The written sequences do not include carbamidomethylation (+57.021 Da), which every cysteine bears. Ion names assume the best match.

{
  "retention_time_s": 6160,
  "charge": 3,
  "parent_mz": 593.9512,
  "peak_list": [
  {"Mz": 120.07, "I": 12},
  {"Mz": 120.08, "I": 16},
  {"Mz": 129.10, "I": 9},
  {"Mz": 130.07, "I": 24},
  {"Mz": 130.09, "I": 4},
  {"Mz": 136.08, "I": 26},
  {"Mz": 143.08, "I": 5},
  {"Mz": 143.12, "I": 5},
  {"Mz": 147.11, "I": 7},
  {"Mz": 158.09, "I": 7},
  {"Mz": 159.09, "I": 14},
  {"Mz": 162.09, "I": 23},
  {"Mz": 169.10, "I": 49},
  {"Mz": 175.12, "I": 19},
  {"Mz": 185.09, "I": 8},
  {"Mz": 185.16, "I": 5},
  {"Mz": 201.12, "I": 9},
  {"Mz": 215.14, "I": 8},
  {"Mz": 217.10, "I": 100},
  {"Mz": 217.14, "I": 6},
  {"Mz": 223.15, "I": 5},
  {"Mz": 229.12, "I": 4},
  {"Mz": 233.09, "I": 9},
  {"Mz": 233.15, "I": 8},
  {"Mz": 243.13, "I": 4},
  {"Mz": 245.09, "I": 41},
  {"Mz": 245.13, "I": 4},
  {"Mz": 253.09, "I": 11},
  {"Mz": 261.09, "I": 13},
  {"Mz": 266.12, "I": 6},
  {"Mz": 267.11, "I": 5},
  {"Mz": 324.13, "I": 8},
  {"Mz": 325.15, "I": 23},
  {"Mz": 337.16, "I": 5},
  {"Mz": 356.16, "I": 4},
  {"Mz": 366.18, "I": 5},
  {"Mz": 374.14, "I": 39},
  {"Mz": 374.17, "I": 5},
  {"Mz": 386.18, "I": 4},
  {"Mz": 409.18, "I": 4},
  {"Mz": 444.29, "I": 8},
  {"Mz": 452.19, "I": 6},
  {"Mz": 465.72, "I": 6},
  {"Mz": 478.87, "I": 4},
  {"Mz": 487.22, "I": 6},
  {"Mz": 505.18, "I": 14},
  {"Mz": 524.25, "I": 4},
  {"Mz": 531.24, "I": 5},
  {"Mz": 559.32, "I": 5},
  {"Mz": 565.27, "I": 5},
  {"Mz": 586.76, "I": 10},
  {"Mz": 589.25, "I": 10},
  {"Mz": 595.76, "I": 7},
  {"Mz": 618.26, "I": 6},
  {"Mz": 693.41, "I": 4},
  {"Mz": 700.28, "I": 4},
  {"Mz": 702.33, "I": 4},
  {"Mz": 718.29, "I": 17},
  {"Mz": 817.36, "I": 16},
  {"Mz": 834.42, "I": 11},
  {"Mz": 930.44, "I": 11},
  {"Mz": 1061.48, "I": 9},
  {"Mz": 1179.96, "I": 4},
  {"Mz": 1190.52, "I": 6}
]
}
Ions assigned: {"y1 +T": 120.07, "y2 +L": 233.15, "b2 +(+26.02)-SM": 245.09, "b3 +E": 374.14, "b4 +M": 505.18, "b5 +L": 618.26, "y2-H2O": 215.14, "a2": 217.10, "AHD internal": 324.13, "HQA internal": 337.16, "EML-H2O internal": 356.16, "VEH internal": 366.18, "EML internal": 374.17, "QAHD internal": 452.19}
Ranked matches: {"(+26.02)-SMEMLVEHQAHDILT": "uncertain, 40%", "something unlisted": "uncertain, 60%"}

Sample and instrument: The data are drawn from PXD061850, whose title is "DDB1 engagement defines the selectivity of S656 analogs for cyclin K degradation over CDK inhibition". Material from Homo sapiens was analysed. Experimental condition: strain: OCI-AML5; material: cells. Digestion was done with trypsin. The spectra come from Q Exactive HF, and fragmentation was by HCD.